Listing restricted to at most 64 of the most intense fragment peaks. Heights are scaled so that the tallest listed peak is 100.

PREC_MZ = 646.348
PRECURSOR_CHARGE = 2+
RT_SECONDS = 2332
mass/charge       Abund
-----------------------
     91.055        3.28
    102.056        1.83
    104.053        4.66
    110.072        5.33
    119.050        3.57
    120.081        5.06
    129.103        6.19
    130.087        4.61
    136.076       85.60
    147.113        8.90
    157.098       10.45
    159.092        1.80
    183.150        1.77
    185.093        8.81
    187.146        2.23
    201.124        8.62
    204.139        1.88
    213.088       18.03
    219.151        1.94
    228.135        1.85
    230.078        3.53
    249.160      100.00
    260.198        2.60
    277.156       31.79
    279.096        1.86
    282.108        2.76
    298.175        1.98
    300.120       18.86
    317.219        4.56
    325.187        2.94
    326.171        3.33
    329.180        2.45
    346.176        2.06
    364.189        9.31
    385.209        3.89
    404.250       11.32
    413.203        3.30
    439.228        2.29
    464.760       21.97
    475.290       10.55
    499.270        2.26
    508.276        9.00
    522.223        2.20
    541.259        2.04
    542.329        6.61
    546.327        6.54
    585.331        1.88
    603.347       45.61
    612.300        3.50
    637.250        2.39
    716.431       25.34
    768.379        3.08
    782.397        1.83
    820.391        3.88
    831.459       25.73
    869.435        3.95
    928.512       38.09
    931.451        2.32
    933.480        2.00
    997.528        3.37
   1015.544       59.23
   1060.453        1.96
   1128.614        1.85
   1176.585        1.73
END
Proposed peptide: YISPDIGAASGLK (almost certain)
Mods: none
Monoisotopic mass: 1290.6820 Da
Annotation:
129.103	y1-H2O
130.087	y1-NH3
136.076	immonium Y
147.113	y1
157.098	SP-CO internal
185.093	SP internal
201.124	IS internal
213.088	PD internal
249.160	a2
260.198	y2
277.156	b2
282.108	SPD-H2O internal
298.175	ISP internal
300.120	SPD internal
317.219	y3
326.171	PDI internal
329.180	ASGL internal
346.176	b3-H2O
364.189	b3
404.250	y4
413.203	ISPD internal
464.760	y10(2+)
475.290	y5
499.270	y11-H2O(2+)
508.276	y11(2+)
546.327	y6
585.331	y7-H2O
603.347	y7
716.431	y8
831.459	y9
928.512	y10
997.528	y11-H2O
1015.544	y11

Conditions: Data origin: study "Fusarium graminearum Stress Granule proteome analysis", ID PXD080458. The sample is from Fusarium graminearum. The sample: extract: stress granule-enriched fraction. Digestion: trypsin. The mass spectrometer used for acquisition was Q Exactive.